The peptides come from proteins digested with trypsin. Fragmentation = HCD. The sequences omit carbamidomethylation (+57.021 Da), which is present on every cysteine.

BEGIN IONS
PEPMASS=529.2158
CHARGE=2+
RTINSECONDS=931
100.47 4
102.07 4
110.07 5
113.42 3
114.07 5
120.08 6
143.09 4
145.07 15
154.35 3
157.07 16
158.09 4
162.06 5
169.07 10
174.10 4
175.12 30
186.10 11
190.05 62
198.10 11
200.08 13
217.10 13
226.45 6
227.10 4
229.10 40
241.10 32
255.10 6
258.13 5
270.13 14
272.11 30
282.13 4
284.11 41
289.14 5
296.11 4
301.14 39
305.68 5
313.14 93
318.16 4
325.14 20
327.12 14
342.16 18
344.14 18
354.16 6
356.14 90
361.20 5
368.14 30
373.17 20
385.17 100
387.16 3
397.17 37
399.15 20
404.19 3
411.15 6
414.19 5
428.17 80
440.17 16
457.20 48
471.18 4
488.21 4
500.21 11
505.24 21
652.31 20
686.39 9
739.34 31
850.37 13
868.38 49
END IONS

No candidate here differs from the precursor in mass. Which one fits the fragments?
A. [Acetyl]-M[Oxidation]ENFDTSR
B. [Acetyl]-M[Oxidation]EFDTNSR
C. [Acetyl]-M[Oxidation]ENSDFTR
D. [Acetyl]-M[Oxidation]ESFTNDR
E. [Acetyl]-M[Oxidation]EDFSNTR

Answer: D
Matched b and y ion counts: 4 for A, 4 for B, 4 for C, 7 for D and 4 for E.

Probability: 99%
Labelled peaks: 175.12: y1, 404.19: y3, 505.24: y4, 652.31: y5, 739.34: y6, 868.38: y7, 190.05: b1, 158.09: y1-NH3, 387.16: y3-NH3, 488.21: y4-NH3, 850.37: y7-H2O, 255.10: b2-CH4SO, 162.06: a1, 120.08: F immonium